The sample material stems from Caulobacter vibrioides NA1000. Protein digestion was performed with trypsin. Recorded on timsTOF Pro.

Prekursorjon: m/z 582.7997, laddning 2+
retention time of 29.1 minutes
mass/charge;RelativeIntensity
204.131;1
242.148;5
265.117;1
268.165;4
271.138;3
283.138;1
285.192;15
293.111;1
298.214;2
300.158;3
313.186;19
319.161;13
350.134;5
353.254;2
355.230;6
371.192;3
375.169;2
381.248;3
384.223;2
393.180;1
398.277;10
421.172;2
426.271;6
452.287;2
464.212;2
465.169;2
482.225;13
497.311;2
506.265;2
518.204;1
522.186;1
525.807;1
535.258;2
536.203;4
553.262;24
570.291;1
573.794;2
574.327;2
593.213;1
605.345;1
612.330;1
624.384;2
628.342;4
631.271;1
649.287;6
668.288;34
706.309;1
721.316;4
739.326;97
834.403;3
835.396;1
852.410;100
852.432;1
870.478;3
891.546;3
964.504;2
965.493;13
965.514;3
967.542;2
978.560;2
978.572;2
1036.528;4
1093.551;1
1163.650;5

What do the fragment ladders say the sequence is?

The 2+ precursor ion, m/z 582.7997, has neutral mass 1163.585 Da.

From the C-terminus, the y series, with water plus one proton (19.018) as its origin:
y2 204.131: +185.113 = possibly G + K
y3 319.161: +115.030 = D
y4 482.225: +163.064 = Y
y5 553.262: +71.037 = A
y6 668.288: +115.026 = D
y7 739.326: +71.038 = A
y8 852.410: +113.084 = L/I
y9 965.493: +113.083 = L/I
y10 1036.528: +71.035 = A
y11 1093.551: +57.023 = G
MH+ minus the last y ion: 71.04 = A

b ions, from the N-terminus, starting at a proton (1.007):
b 313.186: +312.179 = residues not identified by this step
b 426.271: +113.085 = L/I
b 497.311: +71.040 = A
b 612.330: +115.019 = D

From these steps alone: AGALLADAYD[185.113]. I and L are not distinguished.

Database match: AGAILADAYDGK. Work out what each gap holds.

185.113 = GK (calculated 185.116)
The whole peptide comes to 1163.582 Da, against 1163.585 measured.

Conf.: very high, 99%
Assigned peaks:
| m/z | ion |
|---|---|
| 204.131 | y2 |
| 242.148 | int GAI |
| 285.192 | a4 |
| 298.214 | int AIL |
| 300.158 | int LAD |
| 313.186 | b4 |
| 319.161 | y3 |
| 350.134 | int DAY |
| 371.192 | int LADA |
| 398.277 | a5 |
| 421.172 | int ADAY |
| 426.271 | b5 |
| 464.212 | y4-H2O |
| 482.225 | y4 |
| 497.311 | b6 |
| 553.262 | y5 |
| 573.794 | p-H2O++ |
| 612.330 | b7 |
| 668.288 | y6 |
| 721.316 | y7-H2O |
| 739.326 | y7 |
| 834.403 | y8-H2O |
| 852.410 | y8 |
| 965.493 | y9 |
| 1036.528 | y10 |
| 1093.551 | y11 |